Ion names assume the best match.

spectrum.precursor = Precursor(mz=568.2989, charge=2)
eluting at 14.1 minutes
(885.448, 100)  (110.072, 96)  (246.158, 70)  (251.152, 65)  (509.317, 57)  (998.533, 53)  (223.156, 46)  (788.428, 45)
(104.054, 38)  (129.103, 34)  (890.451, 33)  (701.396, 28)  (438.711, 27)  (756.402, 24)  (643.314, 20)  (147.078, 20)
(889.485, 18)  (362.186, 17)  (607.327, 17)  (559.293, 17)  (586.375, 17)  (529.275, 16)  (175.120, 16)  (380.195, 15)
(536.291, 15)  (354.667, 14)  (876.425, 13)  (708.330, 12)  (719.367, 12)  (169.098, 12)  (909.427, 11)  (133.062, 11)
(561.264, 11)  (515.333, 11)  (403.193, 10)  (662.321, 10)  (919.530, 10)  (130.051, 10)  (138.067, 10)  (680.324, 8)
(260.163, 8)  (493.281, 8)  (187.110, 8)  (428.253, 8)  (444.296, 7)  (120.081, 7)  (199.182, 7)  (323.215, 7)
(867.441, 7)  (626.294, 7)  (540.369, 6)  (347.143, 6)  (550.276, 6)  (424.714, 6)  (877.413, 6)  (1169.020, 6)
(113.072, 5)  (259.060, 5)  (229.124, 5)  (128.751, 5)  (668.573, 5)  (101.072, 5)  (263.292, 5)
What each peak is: 175.12 y(1), 246.16 y(2), 529.28 y(5), 643.31 y(6), 756.40 y(7), 885.45 y(8), 998.53 y(9), 251.15 b(2), 380.20 b(3), 493.28 b(4), 607.33 b(5), 890.45 b(8), 626.29 y(6)-NH3, 867.44 y(8)-H2O, 362.19 b(3)-H2O, 223.16 a(2), 559.29 parent-H2O++, 169.10 internal PA, 110.07 Imm-H
Peptide: HLEINPADAR [confident]
Calculated mass: 1134.5782 Da
Mass error: +4.5 ppm
Matched intensity: 53%
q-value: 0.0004
Source protein: Formate dehydrogenase (NADP) alpha subunit (SAMN02745219_03250, A0A1M6LVE9)
Residues: 445-454
Measured neutral mass: 1134.583 Da
Order not fixed by the main ion series: P6-D8

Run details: Biological source: Desulfofundulus sp. TPOSR. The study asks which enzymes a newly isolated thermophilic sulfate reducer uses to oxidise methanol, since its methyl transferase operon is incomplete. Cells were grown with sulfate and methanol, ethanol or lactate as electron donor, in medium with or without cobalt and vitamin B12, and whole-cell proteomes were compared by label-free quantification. Recorded for this sample: strain: TPOSR (DSM 110707); genome: GCF_011393055.1; material: cells; time: mid-exponential phase. Enzymatic digestion was performed using trypsin. The instrument was Orbitrap Exploris 480, and the fragmentation method was HCD.